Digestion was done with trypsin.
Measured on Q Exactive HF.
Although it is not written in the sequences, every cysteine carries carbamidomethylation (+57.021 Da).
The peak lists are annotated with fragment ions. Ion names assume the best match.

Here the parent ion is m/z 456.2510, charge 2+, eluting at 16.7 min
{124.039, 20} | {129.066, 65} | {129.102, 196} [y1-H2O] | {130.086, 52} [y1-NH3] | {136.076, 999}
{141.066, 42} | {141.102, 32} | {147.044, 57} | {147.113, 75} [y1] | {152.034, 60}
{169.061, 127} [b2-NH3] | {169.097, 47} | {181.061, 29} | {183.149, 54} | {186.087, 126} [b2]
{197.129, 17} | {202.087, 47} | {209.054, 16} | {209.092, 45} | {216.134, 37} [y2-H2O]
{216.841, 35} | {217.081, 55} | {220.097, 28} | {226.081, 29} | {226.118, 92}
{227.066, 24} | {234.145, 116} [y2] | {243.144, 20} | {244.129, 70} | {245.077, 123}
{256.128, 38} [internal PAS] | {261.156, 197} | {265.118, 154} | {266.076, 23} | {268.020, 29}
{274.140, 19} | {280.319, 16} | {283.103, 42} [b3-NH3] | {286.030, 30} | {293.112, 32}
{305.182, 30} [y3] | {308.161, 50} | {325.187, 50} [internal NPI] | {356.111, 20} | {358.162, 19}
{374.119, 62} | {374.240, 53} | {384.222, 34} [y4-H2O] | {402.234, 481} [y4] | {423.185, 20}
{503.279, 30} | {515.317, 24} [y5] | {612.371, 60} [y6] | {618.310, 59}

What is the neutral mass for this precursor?
The expression (m/z − 1.00728) × 2 evaluates to 910.487 Da.

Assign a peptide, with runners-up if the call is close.
* GQNPIPASK (confidence 99%)